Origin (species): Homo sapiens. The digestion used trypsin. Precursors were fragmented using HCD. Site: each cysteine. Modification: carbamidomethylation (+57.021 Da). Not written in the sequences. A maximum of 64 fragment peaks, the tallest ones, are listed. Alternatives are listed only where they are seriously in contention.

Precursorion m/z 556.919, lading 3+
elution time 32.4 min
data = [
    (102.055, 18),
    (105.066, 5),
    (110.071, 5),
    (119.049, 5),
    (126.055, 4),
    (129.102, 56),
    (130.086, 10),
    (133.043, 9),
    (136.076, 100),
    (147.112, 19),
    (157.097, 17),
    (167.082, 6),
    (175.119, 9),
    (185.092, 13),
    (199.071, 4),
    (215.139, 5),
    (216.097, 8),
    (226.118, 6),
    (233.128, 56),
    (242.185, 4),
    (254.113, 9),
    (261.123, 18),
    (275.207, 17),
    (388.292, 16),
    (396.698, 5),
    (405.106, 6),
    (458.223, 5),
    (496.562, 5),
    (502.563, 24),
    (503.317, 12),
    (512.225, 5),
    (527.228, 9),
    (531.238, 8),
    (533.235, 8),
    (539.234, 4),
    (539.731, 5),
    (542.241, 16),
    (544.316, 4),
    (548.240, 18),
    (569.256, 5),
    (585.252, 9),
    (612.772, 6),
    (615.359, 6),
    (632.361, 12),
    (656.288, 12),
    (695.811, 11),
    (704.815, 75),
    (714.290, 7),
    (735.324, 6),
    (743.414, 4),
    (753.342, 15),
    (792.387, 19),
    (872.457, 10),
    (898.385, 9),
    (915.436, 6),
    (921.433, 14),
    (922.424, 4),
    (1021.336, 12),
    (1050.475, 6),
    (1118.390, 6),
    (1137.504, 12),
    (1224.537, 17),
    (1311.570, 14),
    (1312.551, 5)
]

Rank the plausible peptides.
YPPSSSEECEDIKK
Probability: 0.99

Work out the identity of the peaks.
147.112: y1, 275.207: y2, 388.292: y3, 503.317: y4, 632.361: y5, 792.387: y6, 396.698: y6^2+, 921.433: y7, 1050.475: y8, 1137.504: y9, 569.256: y9^2+, 1224.537: y10, 612.772: y10^2+, 1311.570: y11, 656.288: y11^2+, 704.815: y12^2+, 753.342: y13^2+, 502.563: y13^3+, 261.123: b2, 129.102: y1-H2O, 130.086: y1-NH3, 695.811: y12-H2O^2+, 233.128: a2, 157.097: int PS-CO, 167.082: int PS-H2O, 185.092: int PS, 242.185: int IK, 405.106: int CED, 585.252: int PPSSSE, 102.055: imm E, 133.043: imm C(cam), 136.076: imm Y